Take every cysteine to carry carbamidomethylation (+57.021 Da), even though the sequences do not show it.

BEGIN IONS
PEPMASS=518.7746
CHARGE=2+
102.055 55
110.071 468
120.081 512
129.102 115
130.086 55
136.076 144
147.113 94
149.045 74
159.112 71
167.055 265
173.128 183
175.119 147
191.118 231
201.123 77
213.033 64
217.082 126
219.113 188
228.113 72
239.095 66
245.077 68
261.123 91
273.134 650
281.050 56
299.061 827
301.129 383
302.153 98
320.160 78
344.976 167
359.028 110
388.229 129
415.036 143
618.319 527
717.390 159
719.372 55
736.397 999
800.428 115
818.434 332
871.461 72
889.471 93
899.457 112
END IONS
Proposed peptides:
#1 FATVTEAAAR, probability 99%
Modified residues: none | Formula: C45H73N13O15 | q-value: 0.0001 | Protein match: Uncharacterized protein LOC321113 (neff1, Q7SZP4) | Protein's organism: Danio rerio | Neutral mass: 1035.535 Da | Residues the ladder does not order: T5-E6
Matched peaks: {"102.055": "imm. E", "120.081": "imm. F", "175.119": "y1", "191.118": "a2", "219.113": "b2", "320.160": "b3", "388.229": "y4", "618.319": "y6", "717.390": "y7", "800.428": "y8-H2O", "818.434": "y8", "871.461": "y9-H2O", "889.471": "y9"}

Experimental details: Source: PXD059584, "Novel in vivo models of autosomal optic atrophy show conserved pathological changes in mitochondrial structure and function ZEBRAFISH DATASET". The sample was prepared from Danio rerio. The sample: material: larval heads. Digested with trypsin. Analysis was carried out on Q Exactive. Processing: isotope clusters collapsed and converted to charge 1; other peaks left as measured.